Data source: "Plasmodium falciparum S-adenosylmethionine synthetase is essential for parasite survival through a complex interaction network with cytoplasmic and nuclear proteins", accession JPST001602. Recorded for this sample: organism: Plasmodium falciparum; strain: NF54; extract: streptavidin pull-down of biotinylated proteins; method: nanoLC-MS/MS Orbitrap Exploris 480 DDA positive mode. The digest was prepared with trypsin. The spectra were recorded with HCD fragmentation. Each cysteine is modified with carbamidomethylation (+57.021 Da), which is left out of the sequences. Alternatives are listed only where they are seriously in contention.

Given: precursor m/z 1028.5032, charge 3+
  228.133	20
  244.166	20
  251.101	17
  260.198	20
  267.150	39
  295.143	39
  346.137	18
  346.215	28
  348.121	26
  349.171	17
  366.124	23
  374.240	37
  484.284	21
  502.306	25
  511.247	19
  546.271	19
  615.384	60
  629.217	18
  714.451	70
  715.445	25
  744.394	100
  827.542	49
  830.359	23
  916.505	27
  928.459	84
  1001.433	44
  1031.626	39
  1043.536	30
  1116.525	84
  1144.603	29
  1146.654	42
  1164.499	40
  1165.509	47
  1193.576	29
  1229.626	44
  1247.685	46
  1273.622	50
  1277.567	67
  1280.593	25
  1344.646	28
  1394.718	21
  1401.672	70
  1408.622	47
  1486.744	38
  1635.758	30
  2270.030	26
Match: DSYLEQHQYLMANNETDGFIVLQNLK
Reliability: 99%
Other candidates: none close
Mods: none
Calculated monoisotopic mass: 3082.4706 Da
Backbone bonds with an ion: 12 of 25
Measured neutral mass: 3082.488 Da
What each peak is: 260.198 (y(2)), 374.240 (y(3)), 502.306 (y(4)), 615.384 (y(5)), 714.451 (y(6)), 827.542 (y(7)), 1031.626 (y(9)), 1146.654 (y(10)), 1001.433 (b(8)), 1164.499 (b(9)), 1277.567 (b(10)), 1408.622 (b(11)), 1229.626 (y(21)-H2O(2+)), 348.121 (b(3)-H2O), 1165.509 (b(9) iso1)